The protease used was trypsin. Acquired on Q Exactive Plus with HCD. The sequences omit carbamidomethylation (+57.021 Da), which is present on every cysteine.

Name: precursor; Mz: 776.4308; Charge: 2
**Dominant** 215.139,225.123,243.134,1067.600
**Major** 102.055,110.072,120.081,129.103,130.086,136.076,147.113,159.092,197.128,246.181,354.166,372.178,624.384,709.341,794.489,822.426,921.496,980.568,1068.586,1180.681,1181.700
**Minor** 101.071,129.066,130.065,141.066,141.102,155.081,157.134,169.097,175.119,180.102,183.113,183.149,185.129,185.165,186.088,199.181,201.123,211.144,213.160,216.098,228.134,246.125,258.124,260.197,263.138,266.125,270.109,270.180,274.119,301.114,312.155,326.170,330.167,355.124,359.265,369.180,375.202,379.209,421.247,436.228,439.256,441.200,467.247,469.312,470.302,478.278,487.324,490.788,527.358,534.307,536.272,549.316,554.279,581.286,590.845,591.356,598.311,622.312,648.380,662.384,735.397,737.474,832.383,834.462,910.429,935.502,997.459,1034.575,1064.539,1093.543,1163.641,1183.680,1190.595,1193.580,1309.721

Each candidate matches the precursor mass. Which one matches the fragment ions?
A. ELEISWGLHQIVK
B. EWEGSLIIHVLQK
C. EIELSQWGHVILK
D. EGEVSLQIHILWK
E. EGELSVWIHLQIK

A, that is, ELEISWGLHQIVK.

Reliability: near certain
Fragment annotation:
101.071 imm. Q
102.055 a1
110.072 imm. H
129.103 y1-18
130.086 y1-17
147.113 y1
159.092 imm. W
183.113 internal-IS-18
185.165 internal-IV-28
201.123 internal-IS
213.160 internal-IV
215.139 a2
225.123 b2-18
243.134 b2
246.125 internal-SW-28
246.181 y2
266.125 internal-HQ
274.119 internal-SW
312.155 internal-EIS-18
330.167 internal-EIS
354.166 b3-18
359.265 y3
372.178 b3
379.209 internal-LHQ
436.228 internal-GLHQ
467.247 b4-18
469.312 y4-18
470.302 y4-17
478.278 internal-HQIV
487.324 y4
490.788 y8^2+
534.307 y9^2+
554.279 b5-18
590.845 y10^2+
624.384 y5
737.474 y6
794.489 y7
980.568 y8
1067.600 y9
1180.681 y10
1309.721 y11